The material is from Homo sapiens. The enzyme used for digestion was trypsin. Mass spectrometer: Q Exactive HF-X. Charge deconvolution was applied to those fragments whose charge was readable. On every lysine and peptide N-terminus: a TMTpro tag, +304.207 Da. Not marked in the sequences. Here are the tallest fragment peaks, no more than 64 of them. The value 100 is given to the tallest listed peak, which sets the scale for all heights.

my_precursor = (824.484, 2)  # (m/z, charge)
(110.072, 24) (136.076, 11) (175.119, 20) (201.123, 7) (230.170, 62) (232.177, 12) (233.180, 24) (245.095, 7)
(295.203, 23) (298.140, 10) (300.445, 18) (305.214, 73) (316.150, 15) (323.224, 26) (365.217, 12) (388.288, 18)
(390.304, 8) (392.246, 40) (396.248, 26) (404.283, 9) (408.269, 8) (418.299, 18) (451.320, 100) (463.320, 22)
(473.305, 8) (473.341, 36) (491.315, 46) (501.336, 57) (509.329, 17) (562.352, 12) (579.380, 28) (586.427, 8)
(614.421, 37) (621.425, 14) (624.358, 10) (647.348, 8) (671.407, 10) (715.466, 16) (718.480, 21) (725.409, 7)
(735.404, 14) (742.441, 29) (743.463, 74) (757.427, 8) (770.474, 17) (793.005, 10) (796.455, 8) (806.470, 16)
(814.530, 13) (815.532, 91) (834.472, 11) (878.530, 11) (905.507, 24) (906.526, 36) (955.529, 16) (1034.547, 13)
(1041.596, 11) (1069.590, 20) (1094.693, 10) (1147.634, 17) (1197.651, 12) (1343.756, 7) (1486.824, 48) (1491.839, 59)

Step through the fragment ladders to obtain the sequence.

Precursor m/z 824.484, charge 2+, neutral mass 1646.953 Da.

y ions in order from the C-terminus, measured from water plus a proton (19.018):
y1 451.320: +432.302 = K(+304.21)
y2 579.380: +128.060 = Q
y3 742.441: +163.061 = Y
y4 905.507: +163.066 = Y
y5 1034.547: +129.040 = E
y6 1147.634: +113.087 = L/I
Beyond the last y ion, up to the whole peptide (MH+): 500.33 = a gap (could be P + V, after taking off the terminal +304.21, in either order)

b ladder, starting at 1.007 for a proton, read from the N-terminus:
b2 501.336: +500.329 = a gap (could be P + V, after taking off the terminal +304.21, in either order)
b3 614.421: +113.085 = L/I
b4 743.463: +129.042 = E
b5 906.526: +163.063 = Y
b6 1069.590: +163.064 = Y
b7 1197.651: +128.061 = Q
What remains between the final b ion and the whole peptide (MH+, less water)? 432.30 = K(+304.21)

Combined: (500.329 Da)LEYYQK. These steps give only the mass of each gap. L = Leu or Ile.

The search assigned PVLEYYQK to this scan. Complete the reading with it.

500.329 Da is (tmtpro)-PV, whose residues add up to 500.328.
Total: 1646.953 Da calculated, 1646.953 Da from the precursor.

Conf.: 99%
Fragment annotation: 136.076 (immonium Y), 305.214 (tag ion), 451.320 (y1), 473.341 (a2), 501.336 (b2), 562.352 (y2-NH3), 579.380 (y2), 586.427 (a3), 614.421 (b3), 715.466 (a4), 742.441 (y3), 743.463 (b4), 878.530 (a5), 905.507 (y4), 906.526 (b5), 1034.547 (y5), 1041.596 (a6), 1069.590 (b6), 1147.634 (y6), 1197.651 (b7)